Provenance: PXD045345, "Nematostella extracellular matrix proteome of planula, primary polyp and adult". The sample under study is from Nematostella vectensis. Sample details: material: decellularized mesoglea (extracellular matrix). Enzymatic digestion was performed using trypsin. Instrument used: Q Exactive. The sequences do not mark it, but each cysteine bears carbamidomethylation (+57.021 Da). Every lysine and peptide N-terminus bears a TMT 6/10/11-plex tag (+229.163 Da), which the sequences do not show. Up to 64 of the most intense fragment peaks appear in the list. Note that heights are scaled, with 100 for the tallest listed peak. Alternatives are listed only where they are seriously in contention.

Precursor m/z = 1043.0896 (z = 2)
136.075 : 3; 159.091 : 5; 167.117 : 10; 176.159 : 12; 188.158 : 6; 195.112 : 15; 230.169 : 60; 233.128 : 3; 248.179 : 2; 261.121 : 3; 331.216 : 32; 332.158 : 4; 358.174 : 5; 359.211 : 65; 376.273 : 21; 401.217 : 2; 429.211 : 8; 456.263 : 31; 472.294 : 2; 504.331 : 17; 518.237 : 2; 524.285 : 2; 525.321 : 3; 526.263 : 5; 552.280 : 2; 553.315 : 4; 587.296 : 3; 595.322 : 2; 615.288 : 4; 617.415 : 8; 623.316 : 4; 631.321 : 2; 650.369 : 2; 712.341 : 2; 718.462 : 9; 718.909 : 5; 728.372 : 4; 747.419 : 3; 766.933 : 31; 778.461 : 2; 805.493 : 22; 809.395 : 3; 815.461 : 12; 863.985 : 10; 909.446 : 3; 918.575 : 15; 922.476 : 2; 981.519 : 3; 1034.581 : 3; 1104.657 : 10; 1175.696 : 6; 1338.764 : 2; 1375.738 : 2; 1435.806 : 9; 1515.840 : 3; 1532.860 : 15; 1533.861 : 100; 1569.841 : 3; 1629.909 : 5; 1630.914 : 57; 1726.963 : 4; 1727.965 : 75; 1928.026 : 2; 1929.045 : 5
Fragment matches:
359.211	b_1
230.169	cleaved tag
331.216	a_1
766.933	y_11(2+)
456.263	b_2
805.493	y_5
376.273	y_1
504.331	y_2
195.112	int. PP
1532.860	y_11
918.575	y_6
815.461	y_12(2+)
863.985	y_13(2+)
167.117	int. PP-CO
1104.657	y_7
718.462	y_4
1435.806	y_10
429.211	int. PPYA
617.415	y_3
1175.696	y_8
159.091	imm. W
526.263	int. PPPYA
358.174	int. PPY
1629.909	y_12
332.158	int. PYA
1726.963	y_13
553.315	b_3
615.288	int. PPYAW
623.316	int. PPPPYA
728.372	int. PPYAWL
1515.840	y_11-NH3
981.519	b_7
1034.581	prec-NH3(2+)
136.075	imm. Y
525.321	a_3
747.419	b_5
261.121	int. PY
233.128	int. PY-CO
712.341	int. PPPYAW
518.237	int. PYAW
552.280	int. PPPPY
650.369	b_4
1338.764	y_9
631.321	int. PYAWL
Best hit: EPPPPYAWLSTLQK 99%
Modifications: only the fixed ones
Precursor mass error: -3.1 ppm
Matched intensity: 63%
Bonds covered: 13 of 13
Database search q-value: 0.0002
Source protein: ZZ-type domain-containing protein (NEMVEDRAFT_v1g85254, A7RKW6)
Position in protein: 198-211
Taxon: Nematostella vectensis
Order taken from the database: none